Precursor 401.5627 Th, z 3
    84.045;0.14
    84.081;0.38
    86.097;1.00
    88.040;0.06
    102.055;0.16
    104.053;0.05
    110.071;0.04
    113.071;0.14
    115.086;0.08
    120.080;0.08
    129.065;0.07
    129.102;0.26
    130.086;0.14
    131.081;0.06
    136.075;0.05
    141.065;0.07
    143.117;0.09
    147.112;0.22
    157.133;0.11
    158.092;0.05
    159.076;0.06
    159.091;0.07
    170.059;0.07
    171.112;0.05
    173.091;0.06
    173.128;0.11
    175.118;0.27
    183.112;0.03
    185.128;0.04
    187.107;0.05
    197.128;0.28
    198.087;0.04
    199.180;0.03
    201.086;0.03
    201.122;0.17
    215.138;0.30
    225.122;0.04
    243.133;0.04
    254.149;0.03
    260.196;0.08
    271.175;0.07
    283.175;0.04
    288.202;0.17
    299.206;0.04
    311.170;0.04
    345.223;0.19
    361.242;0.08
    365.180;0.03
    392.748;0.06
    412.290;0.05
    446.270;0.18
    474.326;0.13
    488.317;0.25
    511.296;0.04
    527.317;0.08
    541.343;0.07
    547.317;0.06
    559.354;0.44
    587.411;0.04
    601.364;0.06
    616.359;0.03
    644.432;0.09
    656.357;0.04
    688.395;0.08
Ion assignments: 175.118: y1 +R | 288.202: y2 +L | 345.223: y3 +G | 446.270: y4 +T | 547.317: y5 +T | 299.206: b3 +KGL | 412.290: b4 +I | 527.317: b5 +D | 656.357: b6 +E | 158.092: y1-17 | 271.175: y2-17 | 84.045: imm. E-18 | 84.081: imm. K-17 | 86.097: imm. L/I | 88.040: imm. D | 102.055: imm. E
Leading candidate: KGLIDETTGLR (99%)
Mods: none
Formula: C51H91N15O18
Mass error: -0.3 ppm
Bonds covered: 8 of 10
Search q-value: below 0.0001
Protein: Desmoplakin b (LOC115591463, A0A671W225)
Species: Sparus aurata

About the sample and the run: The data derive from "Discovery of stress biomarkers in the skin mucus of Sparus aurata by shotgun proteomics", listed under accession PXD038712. Taxonomy: Sparus aurata. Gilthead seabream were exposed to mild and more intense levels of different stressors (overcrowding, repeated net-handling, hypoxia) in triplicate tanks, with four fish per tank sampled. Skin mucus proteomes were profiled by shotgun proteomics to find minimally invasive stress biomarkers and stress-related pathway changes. Conditions of this sample: material: skin mucus; treatment: hypoxia. Digestion enzyme: trypsin. The measurements were made on Q Exactive.